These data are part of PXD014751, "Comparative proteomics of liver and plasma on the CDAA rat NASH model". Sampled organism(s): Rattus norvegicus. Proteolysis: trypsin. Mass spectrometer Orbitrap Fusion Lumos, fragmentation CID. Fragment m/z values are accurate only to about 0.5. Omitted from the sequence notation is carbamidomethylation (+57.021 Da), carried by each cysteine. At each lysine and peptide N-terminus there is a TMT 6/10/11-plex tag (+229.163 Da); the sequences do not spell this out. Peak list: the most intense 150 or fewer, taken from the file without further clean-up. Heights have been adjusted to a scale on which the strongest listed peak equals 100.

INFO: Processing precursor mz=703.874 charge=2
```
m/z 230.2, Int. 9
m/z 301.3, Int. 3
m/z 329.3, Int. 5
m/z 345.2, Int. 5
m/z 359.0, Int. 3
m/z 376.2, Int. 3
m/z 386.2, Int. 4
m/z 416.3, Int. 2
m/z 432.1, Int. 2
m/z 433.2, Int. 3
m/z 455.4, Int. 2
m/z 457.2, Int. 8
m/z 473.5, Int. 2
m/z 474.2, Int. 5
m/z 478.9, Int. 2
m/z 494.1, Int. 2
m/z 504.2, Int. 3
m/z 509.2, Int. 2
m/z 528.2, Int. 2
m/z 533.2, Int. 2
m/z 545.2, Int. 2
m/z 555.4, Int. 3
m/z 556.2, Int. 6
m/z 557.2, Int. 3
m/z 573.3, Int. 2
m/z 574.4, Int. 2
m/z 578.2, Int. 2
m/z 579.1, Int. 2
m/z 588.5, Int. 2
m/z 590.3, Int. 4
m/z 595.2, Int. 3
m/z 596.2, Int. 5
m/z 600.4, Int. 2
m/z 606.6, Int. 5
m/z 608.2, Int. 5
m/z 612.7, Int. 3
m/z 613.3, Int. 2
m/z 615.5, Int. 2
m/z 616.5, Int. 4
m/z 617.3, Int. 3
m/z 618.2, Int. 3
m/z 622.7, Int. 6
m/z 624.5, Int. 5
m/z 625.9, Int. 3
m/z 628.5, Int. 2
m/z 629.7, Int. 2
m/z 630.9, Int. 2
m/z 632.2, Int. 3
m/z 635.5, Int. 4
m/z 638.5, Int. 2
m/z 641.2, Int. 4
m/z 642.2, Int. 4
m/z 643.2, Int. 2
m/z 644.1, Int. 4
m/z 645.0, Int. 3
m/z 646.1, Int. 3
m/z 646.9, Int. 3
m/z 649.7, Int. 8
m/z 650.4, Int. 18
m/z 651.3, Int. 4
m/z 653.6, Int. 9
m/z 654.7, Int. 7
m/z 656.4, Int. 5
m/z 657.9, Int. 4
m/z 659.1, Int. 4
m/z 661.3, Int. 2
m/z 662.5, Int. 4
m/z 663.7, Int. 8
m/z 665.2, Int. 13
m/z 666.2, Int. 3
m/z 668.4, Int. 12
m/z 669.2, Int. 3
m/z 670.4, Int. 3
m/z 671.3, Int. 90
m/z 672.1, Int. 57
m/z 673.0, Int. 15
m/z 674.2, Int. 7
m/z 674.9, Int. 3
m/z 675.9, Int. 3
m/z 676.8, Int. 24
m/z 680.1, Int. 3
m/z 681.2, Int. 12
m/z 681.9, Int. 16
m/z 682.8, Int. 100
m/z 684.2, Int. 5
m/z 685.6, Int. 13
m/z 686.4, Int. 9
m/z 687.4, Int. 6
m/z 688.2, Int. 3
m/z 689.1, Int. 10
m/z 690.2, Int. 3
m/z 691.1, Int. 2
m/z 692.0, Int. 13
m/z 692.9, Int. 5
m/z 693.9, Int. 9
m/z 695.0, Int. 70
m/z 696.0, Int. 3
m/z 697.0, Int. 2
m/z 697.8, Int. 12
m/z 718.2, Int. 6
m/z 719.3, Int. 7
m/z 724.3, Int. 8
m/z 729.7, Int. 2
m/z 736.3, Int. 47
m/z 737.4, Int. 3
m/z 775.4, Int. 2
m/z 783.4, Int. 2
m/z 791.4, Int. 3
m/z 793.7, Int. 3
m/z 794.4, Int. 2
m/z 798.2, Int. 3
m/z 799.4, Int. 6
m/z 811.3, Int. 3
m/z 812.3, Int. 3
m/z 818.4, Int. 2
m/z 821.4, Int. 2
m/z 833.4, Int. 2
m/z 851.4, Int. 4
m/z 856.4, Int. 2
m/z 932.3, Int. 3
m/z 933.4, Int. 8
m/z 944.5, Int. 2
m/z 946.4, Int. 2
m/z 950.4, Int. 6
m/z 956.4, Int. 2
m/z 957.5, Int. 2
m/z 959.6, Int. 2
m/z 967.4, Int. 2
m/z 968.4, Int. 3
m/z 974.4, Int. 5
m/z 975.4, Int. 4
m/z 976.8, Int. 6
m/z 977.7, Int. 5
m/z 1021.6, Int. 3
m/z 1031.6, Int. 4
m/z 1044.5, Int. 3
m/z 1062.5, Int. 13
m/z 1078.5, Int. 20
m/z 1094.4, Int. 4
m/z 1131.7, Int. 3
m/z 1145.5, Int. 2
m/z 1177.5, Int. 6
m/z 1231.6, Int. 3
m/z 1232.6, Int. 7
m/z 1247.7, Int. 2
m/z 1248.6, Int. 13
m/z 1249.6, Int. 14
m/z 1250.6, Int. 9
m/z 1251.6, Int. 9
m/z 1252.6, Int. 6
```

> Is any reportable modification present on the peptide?
Nope.

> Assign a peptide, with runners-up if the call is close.
VGAVDQGTSSTR (almost certain, 99%)

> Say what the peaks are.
[(301.3, "a1"), (329.3, "b1"), (386.2, "b2"), (457.2, "b3"), (671.3, "b5"), (695.0, "precursor-H2O 2+"), (736.3, "y7"), (737.4, "y7 isotope"), (799.4, "b6"), (851.4, "y8"), (856.4, "b7"), (957.5, "b8"), (1044.5, "b9"), (1078.5, "y11"), (1232.6, "b11")]

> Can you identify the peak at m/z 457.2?
Ion: b3. m/z: 457.2. Corresponds to the first 3 residues (VGA), charge 1+.